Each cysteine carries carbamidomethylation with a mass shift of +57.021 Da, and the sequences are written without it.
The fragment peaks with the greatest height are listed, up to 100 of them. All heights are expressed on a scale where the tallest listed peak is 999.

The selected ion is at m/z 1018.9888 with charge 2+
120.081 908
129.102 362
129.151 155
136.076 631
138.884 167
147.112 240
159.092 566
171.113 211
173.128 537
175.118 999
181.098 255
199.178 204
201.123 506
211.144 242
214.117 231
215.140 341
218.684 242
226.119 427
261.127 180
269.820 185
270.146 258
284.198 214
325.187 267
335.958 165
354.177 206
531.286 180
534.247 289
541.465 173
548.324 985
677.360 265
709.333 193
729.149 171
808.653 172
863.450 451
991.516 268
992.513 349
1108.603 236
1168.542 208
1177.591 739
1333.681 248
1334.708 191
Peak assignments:
mz,ion
136.08,Y immonium
159.09,W immonium
173.13,a2
175.12,y1
201.12,b2
270.15,b3-H2O
531.29,y4-NH3
548.32,y4
677.36,y5
863.45,y7
991.52,y8
1177.59,y9
1333.68,y11
Leading candidate: SLSDWDGVWQSVEPYLR (firm)
Monoisotopic mass: 2035.9640 Da | Mass error: -0.4 ppm | Backbone bonds with an ion: 8 of 16 | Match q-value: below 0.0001 | Source protein: Exported protein (PMI3380, B4F281) | Organism: Proteus mirabilis

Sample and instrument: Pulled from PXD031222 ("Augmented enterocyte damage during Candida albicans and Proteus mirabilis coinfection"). Species listed for the study: Candida albicans and Proteus mirabilis HI4320. Experimental condition: strain: HI4320; medium: KBM cell culture medium; treatment: none (unconditioned medium); time: 5 h. Protein digestion was performed with trypsin. The mass spectrometer used for acquisition was Q Exactive HF.